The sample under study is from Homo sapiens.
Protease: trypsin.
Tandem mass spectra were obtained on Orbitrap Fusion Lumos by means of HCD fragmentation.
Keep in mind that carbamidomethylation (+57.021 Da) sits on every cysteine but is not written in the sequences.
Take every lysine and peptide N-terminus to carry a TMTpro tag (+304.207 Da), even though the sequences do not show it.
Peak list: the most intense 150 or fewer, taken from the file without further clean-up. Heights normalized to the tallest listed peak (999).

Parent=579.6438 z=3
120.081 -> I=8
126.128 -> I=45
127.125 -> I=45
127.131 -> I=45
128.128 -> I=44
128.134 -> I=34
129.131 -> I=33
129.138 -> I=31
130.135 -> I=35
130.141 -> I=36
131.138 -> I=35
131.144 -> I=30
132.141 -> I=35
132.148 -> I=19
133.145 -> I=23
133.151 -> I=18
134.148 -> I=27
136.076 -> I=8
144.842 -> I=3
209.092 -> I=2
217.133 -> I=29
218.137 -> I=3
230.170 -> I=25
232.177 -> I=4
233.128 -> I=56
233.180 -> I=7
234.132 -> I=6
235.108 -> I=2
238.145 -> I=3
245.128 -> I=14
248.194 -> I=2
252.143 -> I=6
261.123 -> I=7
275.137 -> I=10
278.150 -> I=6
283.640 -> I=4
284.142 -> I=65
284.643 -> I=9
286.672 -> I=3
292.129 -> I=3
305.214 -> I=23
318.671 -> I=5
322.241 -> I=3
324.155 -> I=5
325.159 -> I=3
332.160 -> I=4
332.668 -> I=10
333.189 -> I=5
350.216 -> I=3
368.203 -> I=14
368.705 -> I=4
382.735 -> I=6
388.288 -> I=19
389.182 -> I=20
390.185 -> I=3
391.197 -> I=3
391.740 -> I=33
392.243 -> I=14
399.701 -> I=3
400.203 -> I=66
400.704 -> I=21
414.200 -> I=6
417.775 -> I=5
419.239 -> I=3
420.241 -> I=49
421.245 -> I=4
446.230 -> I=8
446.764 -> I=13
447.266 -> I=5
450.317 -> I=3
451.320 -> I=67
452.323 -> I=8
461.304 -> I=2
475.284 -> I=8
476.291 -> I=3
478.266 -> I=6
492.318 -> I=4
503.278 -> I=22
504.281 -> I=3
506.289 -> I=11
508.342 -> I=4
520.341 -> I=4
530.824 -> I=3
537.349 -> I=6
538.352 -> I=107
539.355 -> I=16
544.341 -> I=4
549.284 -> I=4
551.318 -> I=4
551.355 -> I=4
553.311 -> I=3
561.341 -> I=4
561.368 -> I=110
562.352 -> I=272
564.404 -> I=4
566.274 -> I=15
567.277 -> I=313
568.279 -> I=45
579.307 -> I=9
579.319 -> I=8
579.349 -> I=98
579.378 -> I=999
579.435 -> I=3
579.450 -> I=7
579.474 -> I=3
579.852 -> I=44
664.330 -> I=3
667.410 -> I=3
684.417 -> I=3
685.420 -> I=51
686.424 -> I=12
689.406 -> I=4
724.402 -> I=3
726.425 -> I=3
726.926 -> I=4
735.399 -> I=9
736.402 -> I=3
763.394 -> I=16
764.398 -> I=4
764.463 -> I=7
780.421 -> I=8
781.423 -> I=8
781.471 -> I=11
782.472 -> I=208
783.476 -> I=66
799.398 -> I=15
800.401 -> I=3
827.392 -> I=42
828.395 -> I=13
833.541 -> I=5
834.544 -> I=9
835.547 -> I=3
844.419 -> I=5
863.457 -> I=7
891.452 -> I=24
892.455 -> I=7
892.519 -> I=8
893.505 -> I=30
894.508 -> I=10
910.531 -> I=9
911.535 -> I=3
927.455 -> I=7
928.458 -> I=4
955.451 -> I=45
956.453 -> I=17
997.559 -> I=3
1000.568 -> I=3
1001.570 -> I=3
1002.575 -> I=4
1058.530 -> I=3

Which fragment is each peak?
567.277 is b2, 782.472 is y4, 538.352 is y2, 451.320 is y1, 783.476 is y4 13C, 233.128 is int. PY-CO, 685.420 is y3, 420.241 is b1, 127.131 is reporter ion, 955.451 is b5, 126.128 is reporter ion, 127.125 is reporter ion, 568.279 is b2 13C, 128.128 is reporter ion, 827.392 is b4, 130.141 is reporter ion, 130.135 is reporter ion, 132.141 is reporter ion, 131.138 is reporter ion, 128.134 is reporter ion, 129.131 is reporter ion, 391.740 is y4^2, 129.138 is reporter ion, 131.144 is reporter ion, 893.505 is y5-NH3, 217.133 is int. PF-CO, 134.148 is reporter ion, 891.452 is b5-CH4SO, 305.214 is cleaved tag, 133.145 is reporter ion, 503.278 is b2-CH4SO, 389.182 is int. PYQ, 132.148 is reporter ion, 133.151 is reporter ion, 956.453 is b5 13C, 763.394 is b4-CH4SO, 539.355 is y2 13C, 799.398 is a4, 245.128 is int. PF, 392.243 is y4^2 13C, 828.395 is b4 13C, 446.764 is y5-H2O^2, 686.424 is y3 13C, 894.508 is y5-NH3 13C, 910.531 is y5, 136.076 is imm. Y, 452.323 is y1 13C, 120.081 is imm. F, 892.519 is y5-H2O, 261.123 is int. PY, 927.455 is a5, 764.463 is y4-H2O, 892.455 is b5-CH4SO 13C, 382.735 is y4-H2O^2, 234.132 is int. PY-CO 13C, 447.266 is y5-H2O^2 13C, 520.341 is y2-H2O, 421.245 is b1 13C, 764.398 is b4-CH4SO 13C, 332.160 is int. PFS, 928.458 is a5 13C, 390.185 is int. PYQ 13C, 800.401 is a4 13C, 667.410 is y3-H2O, 504.281 is b2-CH4SO 13C, 911.535 is y5 13C, 664.330 is b3, 218.137 is int. PF-CO 13C, 292.129 is int. YQ, 235.108 is int. FS

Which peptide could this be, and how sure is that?
DM[+15.9949]PYQPFSK
Confidence: firm, 99%

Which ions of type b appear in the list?
b1, b2, b3, b4 and b5.

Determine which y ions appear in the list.
y1, y2, y3, y4 and y5.